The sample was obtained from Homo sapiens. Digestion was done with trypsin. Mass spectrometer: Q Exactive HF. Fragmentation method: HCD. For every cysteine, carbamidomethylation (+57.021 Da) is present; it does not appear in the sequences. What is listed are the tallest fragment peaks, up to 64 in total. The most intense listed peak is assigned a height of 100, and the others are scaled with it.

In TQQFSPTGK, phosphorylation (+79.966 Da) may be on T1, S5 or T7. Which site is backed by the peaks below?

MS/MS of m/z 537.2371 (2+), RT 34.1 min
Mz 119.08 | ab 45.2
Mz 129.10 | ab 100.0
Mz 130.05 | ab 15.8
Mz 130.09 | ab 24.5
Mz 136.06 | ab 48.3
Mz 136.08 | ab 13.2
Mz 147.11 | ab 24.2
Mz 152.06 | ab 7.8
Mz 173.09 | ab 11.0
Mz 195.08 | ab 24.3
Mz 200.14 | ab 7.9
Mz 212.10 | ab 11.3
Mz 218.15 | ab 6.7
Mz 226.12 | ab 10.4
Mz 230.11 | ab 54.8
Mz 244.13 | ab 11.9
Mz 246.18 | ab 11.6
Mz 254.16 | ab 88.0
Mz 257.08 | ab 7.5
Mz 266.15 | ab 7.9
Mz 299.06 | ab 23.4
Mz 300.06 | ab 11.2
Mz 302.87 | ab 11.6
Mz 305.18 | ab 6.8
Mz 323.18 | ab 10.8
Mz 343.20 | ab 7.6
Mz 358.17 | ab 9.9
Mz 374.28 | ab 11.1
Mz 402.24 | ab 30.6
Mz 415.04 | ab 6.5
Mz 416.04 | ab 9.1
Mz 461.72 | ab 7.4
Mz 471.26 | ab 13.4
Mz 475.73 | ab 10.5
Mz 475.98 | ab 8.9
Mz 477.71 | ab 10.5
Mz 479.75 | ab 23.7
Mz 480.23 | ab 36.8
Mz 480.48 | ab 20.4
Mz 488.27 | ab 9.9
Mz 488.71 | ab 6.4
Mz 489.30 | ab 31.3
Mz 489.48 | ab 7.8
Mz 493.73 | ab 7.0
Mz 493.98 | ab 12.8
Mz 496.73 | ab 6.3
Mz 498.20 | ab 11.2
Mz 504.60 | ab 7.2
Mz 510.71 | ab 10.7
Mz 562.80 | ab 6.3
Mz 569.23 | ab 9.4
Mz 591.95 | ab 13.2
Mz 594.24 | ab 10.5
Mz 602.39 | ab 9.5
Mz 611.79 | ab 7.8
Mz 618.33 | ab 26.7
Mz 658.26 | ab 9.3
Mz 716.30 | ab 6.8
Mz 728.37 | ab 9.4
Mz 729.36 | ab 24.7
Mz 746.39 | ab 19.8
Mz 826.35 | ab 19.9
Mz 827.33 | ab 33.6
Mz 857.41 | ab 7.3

The modification is on S5: TQQFS[+79.9663]PTGK. Ion(s) y3 at 305.18 and y4 at 402.24: match for S5, no match for T7. Ion evidence (b2 at 230.11, b3 at 358.17 and y5 at 569.23) fits S5, not T1.

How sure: 99%
Peak annotations:
129.10 → y1-H2O
230.11 → b2
827.33 → y7-NH3
402.24 → y4
618.33 → y6-H3PO4
130.09 → y1-NH3
147.11 → y1
826.35 → y7-H2O
746.39 → y7-H3PO4
471.26 → y5-H3PO4
212.10 → b2-H2O
477.71 → y8-H2O^2+
358.17 → b3
569.23 → y5
716.30 → y6
305.18 → y3